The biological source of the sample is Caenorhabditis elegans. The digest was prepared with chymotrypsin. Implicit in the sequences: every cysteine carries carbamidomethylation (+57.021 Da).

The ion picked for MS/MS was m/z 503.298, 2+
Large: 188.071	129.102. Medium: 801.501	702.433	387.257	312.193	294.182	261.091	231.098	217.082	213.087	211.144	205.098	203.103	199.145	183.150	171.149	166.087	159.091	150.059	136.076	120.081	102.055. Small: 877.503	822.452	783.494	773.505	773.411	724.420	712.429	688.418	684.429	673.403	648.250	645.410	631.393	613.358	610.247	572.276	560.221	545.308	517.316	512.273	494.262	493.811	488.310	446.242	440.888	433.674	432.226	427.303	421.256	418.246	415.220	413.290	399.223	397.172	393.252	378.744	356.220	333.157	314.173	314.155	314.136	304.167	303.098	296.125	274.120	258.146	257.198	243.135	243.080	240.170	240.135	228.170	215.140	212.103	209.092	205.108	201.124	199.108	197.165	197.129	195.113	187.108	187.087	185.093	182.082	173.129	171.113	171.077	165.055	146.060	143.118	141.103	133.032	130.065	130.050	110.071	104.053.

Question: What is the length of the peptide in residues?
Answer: 9 residues.

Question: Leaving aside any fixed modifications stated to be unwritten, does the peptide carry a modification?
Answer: No modifications to list.

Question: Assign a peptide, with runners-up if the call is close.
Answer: KKLGFAGVW
Reliability: 99%

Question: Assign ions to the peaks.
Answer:
- F immonium, 120.081
- W immonium, 159.091
- y1-H2O, 187.087
- y1, 205.098
- b2-NH3, 240.170
- b2, 257.198
- y2, 304.167
- internal GFAG, 333.157
- b4, 427.303
- y4, 432.226
- b6, 645.410
- b7, 702.433
- a8, 773.505
- b8-H2O, 783.494
- b8, 801.501
- y8, 877.503

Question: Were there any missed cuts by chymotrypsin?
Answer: The enzyme failed to cut after L3 and F5, giving a count of 2.

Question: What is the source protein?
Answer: Phosphate carrier protein, mitochondrial (F01G4.6, P40614), residues 282 to 290; number of other genes with the same peptide: 1.

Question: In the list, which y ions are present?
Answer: y1, y2, y4 and y8.